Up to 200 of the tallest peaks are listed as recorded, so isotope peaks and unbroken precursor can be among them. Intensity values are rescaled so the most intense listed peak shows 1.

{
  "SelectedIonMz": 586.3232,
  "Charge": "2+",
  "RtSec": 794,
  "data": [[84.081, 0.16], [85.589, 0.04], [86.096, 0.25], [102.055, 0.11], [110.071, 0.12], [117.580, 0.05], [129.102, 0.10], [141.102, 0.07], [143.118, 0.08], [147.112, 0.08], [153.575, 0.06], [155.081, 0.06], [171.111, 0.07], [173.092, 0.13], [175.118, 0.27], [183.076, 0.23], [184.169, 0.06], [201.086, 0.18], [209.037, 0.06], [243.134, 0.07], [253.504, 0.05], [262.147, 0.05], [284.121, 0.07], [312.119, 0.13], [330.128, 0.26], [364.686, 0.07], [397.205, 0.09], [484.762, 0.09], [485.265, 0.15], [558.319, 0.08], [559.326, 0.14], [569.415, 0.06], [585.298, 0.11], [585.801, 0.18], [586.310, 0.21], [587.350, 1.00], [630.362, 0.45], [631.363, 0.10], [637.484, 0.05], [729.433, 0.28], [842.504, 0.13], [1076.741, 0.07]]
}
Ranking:
  EAEIVAQAGRK (99%)
Modified residues: none | Precursor error: -3.3 ppm | Bonds covered: 6 of 10 | Protein's organism: Nitrospira moscoviensis | Observed mass: 1170.632 Da | Order taken from the database: E1-A2, Q7-R10
Identified fragments:
y1	147.112
y5	559.326
y6	630.362
y7	729.433
b2	201.086
b3	330.128
y1-H2O	129.102
b2-H2O	183.076
b3-H2O	312.119
a1	102.055
a2	173.092
int(VA-CO)	143.118
int(VA)	171.111
int(EI)	243.134
Imm-K-NH3	84.081
Imm-L/I	86.096
y6 M+1	631.363

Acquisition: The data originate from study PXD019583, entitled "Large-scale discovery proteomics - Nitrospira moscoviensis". The sample was prepared from Nitrospira moscoviensis. Experimental condition: run type: fraction series; strain: M-1; genome: NZ_CP011801.1; material: cells; medium: NOB mineral salts medium with nitrite; setting: membrane bioreactor, steady state; extract: soluble protein fraction, high pH reversed-phase fractionated; fraction: high pH fraction 2. The protein sample was treated with trypsin for digestion. Spectrometer: Q Exactive.